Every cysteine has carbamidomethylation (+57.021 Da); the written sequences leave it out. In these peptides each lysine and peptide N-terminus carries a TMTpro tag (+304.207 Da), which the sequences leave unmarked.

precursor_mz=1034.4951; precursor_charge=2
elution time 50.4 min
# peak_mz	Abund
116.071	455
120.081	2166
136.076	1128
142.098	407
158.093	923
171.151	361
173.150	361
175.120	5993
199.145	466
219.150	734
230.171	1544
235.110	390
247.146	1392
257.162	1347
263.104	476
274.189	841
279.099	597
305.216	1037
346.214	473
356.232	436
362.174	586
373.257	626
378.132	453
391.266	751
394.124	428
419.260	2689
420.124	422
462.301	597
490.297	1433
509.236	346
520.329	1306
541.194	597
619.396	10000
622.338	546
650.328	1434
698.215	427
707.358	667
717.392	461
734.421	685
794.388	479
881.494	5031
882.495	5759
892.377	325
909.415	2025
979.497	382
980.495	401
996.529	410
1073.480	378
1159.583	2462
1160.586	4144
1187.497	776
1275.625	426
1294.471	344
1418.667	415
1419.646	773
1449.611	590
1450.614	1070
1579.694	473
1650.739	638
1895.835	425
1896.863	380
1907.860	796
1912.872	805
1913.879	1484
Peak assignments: y1 +R = 175.12, y2 +V = 274.19, y3 +V = 373.26, y4 +F = 520.33, y5 +V = 619.40, y6 +D = 734.42, y7 +F = 881.49, y8 +D = 996.53, y9 +Y = 1159.58, y12 +GSD = 1418.67, b1 +N = 419.26, b2 +A = 490.30, b3 +C = 650.33, b4 +G = 707.36, b5 +S = 794.39, b6 +D = 909.42, b8 +YD = 1187.50, b10 +FD = 1449.61, y1-NH3 = 158.09, y2-NH3 = 257.16, y3-NH3 = 356.23, y6-NH3 = 717.39, y8-NH3 = 979.50, b6-NH3 = 892.38, a1 = 391.27, a2 = 462.30, a3 = 622.34, VV-CO internal = 171.15, VV internal = 199.15, VF-CO internal = 219.15, DF-CO internal = 235.11, VF internal = 247.15, DF internal = 263.10, DY internal = 279.10, VFV internal = 346.21, FDV internal = 362.17, DFD internal = 378.13, DYD internal = 394.12, CGSD internal = 420.12, DYDF internal = 541.19, Imm-F = 120.08, Imm-Y = 136.08, whole tag = 305.22, y8-NH3 iso1 = 980.50
Top hit: NACGSDYDFDVFVVR (very strong, 99%)
Formula: C85[13C]7H135N21[15N]2O29S; Mass error: +3.1 ppm; Intensity explained: 72%; Bonds covered: 14 of 14

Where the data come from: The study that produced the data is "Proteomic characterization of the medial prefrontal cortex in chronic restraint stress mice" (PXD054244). Source species: Mus musculus. Sample conditions: material: medial prefrontal cortex. Digestion was done with trypsin. The measurements were made on Orbitrap Fusion Lumos.